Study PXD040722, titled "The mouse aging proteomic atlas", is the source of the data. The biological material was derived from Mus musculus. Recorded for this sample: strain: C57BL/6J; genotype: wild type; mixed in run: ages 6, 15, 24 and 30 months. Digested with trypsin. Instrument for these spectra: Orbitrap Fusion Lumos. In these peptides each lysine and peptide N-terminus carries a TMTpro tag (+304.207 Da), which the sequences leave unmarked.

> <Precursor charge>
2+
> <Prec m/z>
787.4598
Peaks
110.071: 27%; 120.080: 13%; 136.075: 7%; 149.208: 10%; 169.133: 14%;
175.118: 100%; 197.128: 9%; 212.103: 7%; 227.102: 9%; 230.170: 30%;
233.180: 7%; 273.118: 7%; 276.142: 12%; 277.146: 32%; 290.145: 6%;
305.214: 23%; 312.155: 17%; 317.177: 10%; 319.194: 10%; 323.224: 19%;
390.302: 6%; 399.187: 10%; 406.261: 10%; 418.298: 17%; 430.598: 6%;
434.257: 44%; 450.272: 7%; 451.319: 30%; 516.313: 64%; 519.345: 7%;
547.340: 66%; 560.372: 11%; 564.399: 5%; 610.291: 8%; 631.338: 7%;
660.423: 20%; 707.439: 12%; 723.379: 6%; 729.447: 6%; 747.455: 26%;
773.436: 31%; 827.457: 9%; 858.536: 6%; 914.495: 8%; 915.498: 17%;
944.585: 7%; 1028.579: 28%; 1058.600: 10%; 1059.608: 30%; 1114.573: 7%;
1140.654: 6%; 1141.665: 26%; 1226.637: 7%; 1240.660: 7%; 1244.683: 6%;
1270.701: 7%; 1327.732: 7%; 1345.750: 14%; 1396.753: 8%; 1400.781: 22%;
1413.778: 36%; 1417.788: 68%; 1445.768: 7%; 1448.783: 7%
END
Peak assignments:
ion	m/z
y1 +R	175.12
y2 +D	290.15
y4 +II	516.31
y5 +D	631.34
y7 +PV	827.46
y8 +S	914.50
y10 +IL	1140.65
b1 +E	434.26
b2 +I	547.34
b3 +L	660.42
b4 +S	747.46
b7 +PVD	1058.60
y2-NH3	273.12
b4-H2O	729.45
a1	406.26
a2	519.35
internal PVD	312.16
internal SPVD	399.19
cleaved tag	305.21
Proposed peptides:
- EILSPVDIIDR, probability 99%
Matched intensity: 40%; Protein's organism: Mus musculus; Neutral mass: 1572.905 Da; Residues the ladder does not order: P5-V6